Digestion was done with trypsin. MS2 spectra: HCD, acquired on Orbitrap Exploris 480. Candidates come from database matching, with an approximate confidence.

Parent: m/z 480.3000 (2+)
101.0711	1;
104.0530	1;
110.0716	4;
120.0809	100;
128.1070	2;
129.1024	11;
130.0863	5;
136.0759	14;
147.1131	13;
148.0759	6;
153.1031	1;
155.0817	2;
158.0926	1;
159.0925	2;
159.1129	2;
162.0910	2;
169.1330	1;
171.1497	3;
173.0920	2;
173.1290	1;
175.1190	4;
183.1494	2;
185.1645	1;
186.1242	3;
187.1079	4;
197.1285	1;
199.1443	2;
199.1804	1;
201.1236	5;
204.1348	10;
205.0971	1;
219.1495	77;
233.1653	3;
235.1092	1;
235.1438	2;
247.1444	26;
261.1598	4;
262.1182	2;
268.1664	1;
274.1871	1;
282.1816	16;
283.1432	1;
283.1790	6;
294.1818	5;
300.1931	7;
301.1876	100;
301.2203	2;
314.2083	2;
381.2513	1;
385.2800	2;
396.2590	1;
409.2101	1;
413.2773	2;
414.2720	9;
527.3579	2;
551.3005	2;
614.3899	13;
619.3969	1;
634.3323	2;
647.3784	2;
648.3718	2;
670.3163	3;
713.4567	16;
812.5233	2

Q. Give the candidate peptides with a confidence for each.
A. FVVSLLPGK (99%)

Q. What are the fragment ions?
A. y1 (147.11) | y2 (204.13) | y3 (301.19) | y4 (414.27) | y5 (527.36) | y6 (614.39) | y7 (713.46) | y8 (812.52) | b2 (247.14) | y1-H2O (129.10) | y1-NH3 (130.09) | y2-H2O (186.12) | y2-NH3 (187.11) | y3-H2O (283.18) | y4-H2O (396.26) | a2 (219.15) | int PG (155.08) | int VV-CO (171.15) | int SL-CO (173.13) | int VV (199.14) | int SL (201.12) | int LPG (268.17) | int VSL-H2O (282.18) | int VSL (300.19) | int SLL (314.21) | int LLPG (381.25) | int VSLL (413.28) | F immonium (120.08)

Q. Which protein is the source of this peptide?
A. DNA topoisomerase 2 (TOP2, O16140), residues 974 to 982; it is shared, with other genes numbering 1.